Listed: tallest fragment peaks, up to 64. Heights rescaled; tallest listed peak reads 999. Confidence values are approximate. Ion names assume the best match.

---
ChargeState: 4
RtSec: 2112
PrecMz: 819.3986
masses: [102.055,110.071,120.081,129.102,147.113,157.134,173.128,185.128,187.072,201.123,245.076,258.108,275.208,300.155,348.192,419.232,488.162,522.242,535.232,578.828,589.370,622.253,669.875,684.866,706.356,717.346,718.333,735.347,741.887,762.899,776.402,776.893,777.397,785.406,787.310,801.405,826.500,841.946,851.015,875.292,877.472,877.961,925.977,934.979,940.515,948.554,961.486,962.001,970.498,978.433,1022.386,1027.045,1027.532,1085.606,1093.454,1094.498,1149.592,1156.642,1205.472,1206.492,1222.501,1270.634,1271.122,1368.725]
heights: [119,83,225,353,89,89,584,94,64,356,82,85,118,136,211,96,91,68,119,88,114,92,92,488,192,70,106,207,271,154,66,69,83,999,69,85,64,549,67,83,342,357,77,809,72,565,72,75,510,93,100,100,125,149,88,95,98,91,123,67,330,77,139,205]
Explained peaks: E immonium 102.055; H immonium 110.071; F immonium 120.081; y1-H2O 129.102; y1 147.113; int LA-CO 157.134; a2 173.128; int LA 185.128; int AD 187.072; b2 201.123; int ED 245.076; int ADA 258.108; y2 275.208; int LAD 300.155; b3 348.192; b4 419.232; int NEDE 488.162; b5 522.242; y10²⁺ 578.828; y5 589.370; y12²⁺ 684.866; b7-H2O 717.346; b7 735.347; y13²⁺ 741.887; y14-H2O²⁺ 776.402; y14-NH3²⁺ 776.893; y14-NH3²⁺ 13C 777.397; y14²⁺ 785.406; y15²⁺ 841.946; y16²⁺ 877.472; y17-H2O²⁺ 925.977; y17²⁺ 934.979; y8 948.554; y18-H2O²⁺ 961.486; y18²⁺ 970.498; b9 978.433; y19²⁺ 1027.045; y9 1085.606; b10 1093.454; y10 1156.642; b11-NH3 1205.472; b11 1222.501; y12 1368.725
Suggested sequence: SIFACNVNEDELADAISNPDAHPYVSQVKK (high)
Modifications: none; Theoretical neutral mass: 3273.5612 Da; Explained intensity: 80%; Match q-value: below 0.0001; Protein match: Ribosome-binding ATPase YchF (ychF, B2UNH1); Protein positions: 204-233; Protein's organism: Akkermansia muciniphila; Observed mass: 3273.565 Da; Residues whose order the peaks leave open: S1-I2, N6-V7, N8-E9, P19-D20, P23-V25, S26-V28

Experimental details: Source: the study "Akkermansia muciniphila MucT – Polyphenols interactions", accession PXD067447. In terms of species, the sample is from Akkermansia muciniphila ATCC BAA-835. Protein digestion was performed with trypsin. Acquisition: HCD on Orbitrap Exploris 480.